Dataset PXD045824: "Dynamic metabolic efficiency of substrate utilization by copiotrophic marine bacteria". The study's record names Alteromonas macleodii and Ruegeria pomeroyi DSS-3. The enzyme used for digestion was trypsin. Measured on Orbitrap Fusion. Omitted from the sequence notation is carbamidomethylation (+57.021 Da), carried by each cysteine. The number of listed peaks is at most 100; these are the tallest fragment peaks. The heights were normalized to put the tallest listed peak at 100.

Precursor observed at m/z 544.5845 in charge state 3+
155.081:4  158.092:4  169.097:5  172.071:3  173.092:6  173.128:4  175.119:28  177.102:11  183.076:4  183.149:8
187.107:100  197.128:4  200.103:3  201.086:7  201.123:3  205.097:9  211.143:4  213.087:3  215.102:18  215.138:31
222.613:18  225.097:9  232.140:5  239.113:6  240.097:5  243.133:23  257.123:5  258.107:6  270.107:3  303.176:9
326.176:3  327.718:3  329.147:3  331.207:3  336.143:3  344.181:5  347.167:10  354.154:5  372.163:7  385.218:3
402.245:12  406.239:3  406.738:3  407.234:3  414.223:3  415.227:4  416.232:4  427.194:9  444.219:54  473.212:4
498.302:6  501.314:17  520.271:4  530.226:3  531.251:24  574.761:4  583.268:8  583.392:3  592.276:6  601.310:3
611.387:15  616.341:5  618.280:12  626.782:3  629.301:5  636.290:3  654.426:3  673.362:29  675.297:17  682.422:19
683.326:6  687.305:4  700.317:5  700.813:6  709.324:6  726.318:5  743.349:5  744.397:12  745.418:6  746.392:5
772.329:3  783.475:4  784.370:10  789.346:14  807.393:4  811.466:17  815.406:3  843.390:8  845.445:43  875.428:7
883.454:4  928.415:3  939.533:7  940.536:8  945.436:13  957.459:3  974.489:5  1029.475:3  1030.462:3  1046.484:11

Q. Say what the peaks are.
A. 187.107 -> a2 | 444.219 -> y4 | 175.119 -> y1 | 531.251 -> y5 | 215.102 -> b2 | 222.613 -> y4++ | 789.346 -> y8 | 945.436 -> y10 | 618.280 -> y6 | 1046.484 -> y11 | 347.167 -> y3 | 427.194 -> y4-NH3 | 225.097 -> internal SH | 843.390 -> b8 | 583.268 -> y12-H2O++ | 372.163 -> internal FSH | 239.113 -> internal HT | 592.276 -> y12++ | 700.813 -> y14-NH3++ | 709.324 -> y14++ | 354.154 -> internal FSH-H2O | 700.317 -> y14-H2O++ | 726.318 -> b7-H2O | 257.123 -> y5-H2O++ | 687.305 -> b6 | 155.081 -> internal PG | 473.212 -> internal FSHT | 158.092 -> y1-NH3 | 626.782 -> y13-H2O++ | 928.415 -> y10-NH3 | 172.071 -> internal NG | 270.107 -> internal PGD | 815.406 -> a8 | 329.147 -> y7-H2O++

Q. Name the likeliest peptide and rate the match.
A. DVFSHTGVNGSSPGDR 99%

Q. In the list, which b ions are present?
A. b2, b6 and b8.